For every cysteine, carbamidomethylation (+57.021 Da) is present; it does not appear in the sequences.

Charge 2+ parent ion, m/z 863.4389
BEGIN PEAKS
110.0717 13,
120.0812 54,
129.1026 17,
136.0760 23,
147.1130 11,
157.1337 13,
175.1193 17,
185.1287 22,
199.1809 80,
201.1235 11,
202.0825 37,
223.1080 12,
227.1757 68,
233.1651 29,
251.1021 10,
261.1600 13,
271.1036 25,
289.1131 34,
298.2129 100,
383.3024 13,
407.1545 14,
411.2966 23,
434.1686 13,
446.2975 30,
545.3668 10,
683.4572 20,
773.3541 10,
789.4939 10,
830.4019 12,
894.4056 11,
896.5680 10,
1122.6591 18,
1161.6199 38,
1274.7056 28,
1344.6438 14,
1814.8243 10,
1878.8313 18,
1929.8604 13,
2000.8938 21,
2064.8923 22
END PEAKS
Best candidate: SNSYLDEQMLVSIVK
Chance of being right: 99%
PTMs: none
Formula: C75H124N18O26S
Precursor error: -1.3 ppm
Backbone bonds with an ion: 8 of 14
Organism: Trypanosoma brucei
Precursor neutral mass: 1724.863 Da
Residues the ladder does not order: S1-N2, D6-Q8, M9-L10, S12-V14
Marked peaks:
m/z 129.1026: y1-H2O
m/z 136.0760: imm. Y
m/z 147.1130: y1
m/z 202.0825: b2
m/z 271.1036: b3-H2O
m/z 289.1131: b3
m/z 434.1686: b4-H2O
m/z 446.2975: y4
m/z 545.3668: y5
m/z 789.4939: y7
m/z 1161.6199: y10
m/z 1274.7056: y11

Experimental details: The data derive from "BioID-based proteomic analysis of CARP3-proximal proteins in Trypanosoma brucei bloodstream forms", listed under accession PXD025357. The sample was obtained from Trypanosoma brucei. Recorded for this sample: material: cells; time: bloodstream form. The digestion used trypsin. Spectra from Q Exactive. Processing: isotope clusters collapsed and converted to charge 1; other peaks left as measured.